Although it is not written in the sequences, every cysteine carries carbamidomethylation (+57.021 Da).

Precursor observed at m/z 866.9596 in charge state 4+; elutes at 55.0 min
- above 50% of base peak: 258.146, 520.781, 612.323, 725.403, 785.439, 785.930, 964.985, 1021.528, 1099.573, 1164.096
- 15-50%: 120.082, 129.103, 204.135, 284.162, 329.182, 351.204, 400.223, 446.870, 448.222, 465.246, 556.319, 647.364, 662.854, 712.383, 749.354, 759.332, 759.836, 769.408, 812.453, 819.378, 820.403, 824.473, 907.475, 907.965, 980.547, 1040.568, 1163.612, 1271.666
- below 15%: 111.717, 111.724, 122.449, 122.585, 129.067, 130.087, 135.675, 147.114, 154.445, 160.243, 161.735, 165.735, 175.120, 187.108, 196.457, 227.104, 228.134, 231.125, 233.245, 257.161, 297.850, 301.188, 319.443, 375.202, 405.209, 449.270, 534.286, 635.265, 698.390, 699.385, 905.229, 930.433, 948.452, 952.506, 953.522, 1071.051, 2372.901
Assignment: SGLAAKHFIDVGAGVIDEDYRGNVGVVLFNFGK
ID confidence: 99%
Modifications: none
Calculated monoisotopic mass: 3463.7888 Da
Precursor error: +5.9 ppm
Cleavages seen: 21 of 32
Order taken from the database: S1-L3, K6-F8, I9-D10, G12-A13, E18-D19, Y20-V24
Assignments:
* 120.082 = imm. F
* 129.067 = GA internal
* 129.103 = y1-18
* 130.087 = y1-17
* 147.114 = y1
* 187.108 = y2-17
* 204.135 = y2
* 228.134 = VGA internal
* 258.146 = b3
* 301.188 = a4
* 329.182 = b4
* 351.204 = y3
* 375.202 = LFN internal
* 400.223 = b5
* 448.222 = y4-17
* 465.246 = y4
* 520.781 = b10^2
* 612.323 = y5
* 647.364 = b7-18
* 662.854 = b14^2
* 712.383 = b15^2
* 725.403 = y6
* 785.439 = y14^2
* 812.453 = b8
* 824.473 = y7
* 907.475 = y16^2
* 964.985 = y17^2
* 980.547 = y9
* 1021.528 = y18^2
* 1040.568 = b10
* 1071.051 = y19^2
* 1099.573 = y20^2
* 1163.612 = y22^2
* 1271.666 = b25^2

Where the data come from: The sample was sourced from Homo sapiens. enzyme=trypsin. The method of fragmentation was HCD.